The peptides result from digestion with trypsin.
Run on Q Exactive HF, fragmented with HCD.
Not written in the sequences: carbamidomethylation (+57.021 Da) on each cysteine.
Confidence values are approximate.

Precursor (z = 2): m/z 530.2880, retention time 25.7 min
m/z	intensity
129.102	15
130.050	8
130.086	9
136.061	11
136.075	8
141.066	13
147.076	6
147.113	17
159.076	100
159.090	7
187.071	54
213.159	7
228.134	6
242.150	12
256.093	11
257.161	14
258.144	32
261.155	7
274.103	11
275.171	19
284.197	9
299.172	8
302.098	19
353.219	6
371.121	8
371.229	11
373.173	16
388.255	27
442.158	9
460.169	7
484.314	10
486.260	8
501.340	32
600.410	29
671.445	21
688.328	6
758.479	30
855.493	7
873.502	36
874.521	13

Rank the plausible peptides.
DADSAVLLQK (prob. 99%)

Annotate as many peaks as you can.
159.076 = a2 | 187.071 = b2 | 873.502 = y8 | 258.144 = y2-NH3 | 501.340 = y4 | 758.479 = y7 | 600.410 = y5 | 388.255 = y3 | 671.445 = y6 | 275.171 = y2 | 302.098 = b3 | 147.113 = y1 | 373.173 = int(DSAV) | 129.102 = y1-H2O | 257.161 = y2-H2O | 242.150 = int(LQ) | 371.229 = y3-NH3 | 274.103 = a3 | 484.314 = y4-NH3 | 130.086 = y1-NH3 | 442.158 = b5-H2O | 284.197 = int(AVL) | 371.121 = b4-H2O | 855.493 = y8-H2O | 460.169 = b5 | 213.159 = int(VL)

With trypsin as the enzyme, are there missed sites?
No site was missed.

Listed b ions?
b2, b3 and b5.

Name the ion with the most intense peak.
Ion: a2. m/z: 159.076. Corresponds to the first 2 residues (DA), charge 1+, minus CO.